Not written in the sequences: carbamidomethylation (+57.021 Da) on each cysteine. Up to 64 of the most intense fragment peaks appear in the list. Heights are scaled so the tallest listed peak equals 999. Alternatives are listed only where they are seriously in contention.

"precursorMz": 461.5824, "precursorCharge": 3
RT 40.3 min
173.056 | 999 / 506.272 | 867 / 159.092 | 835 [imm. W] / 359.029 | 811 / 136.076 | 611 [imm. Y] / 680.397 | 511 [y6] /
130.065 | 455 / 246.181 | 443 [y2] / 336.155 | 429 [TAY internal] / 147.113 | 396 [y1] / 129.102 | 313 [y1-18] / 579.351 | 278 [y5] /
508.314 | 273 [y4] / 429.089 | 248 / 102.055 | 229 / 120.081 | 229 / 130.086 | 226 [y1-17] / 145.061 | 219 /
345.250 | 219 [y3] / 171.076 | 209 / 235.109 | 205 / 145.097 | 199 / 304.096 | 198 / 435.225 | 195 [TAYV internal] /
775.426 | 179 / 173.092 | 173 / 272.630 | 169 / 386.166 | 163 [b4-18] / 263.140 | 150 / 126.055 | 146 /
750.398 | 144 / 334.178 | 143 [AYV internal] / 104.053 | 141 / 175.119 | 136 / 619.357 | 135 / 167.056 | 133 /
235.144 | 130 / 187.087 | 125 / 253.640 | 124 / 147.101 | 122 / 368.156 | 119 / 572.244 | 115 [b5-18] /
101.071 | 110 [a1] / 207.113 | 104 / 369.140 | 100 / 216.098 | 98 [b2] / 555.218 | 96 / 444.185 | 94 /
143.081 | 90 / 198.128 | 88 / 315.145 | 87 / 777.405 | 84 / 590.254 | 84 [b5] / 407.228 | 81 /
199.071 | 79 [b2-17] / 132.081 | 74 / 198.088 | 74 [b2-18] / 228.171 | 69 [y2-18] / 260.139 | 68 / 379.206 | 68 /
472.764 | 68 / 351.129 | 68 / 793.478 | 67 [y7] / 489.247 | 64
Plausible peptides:
- QSSTWLTAYVVK - very strong
Modified residues: none; Elemental formula: C64H99N15O19; Calculated mass: 1381.7242 Da; Explained intensity: 41%; Bond coverage: 8 of 11; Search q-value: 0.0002; Precursor neutral mass: 1381.725 Da; Stretches of unproven order: Q1-S2, S3-W5

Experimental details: The sample is from Salmo salar. Sample conditions: material: blood serum. For digestion, trypsin was used. MS2 spectra: HCD, acquired on Q Exactive.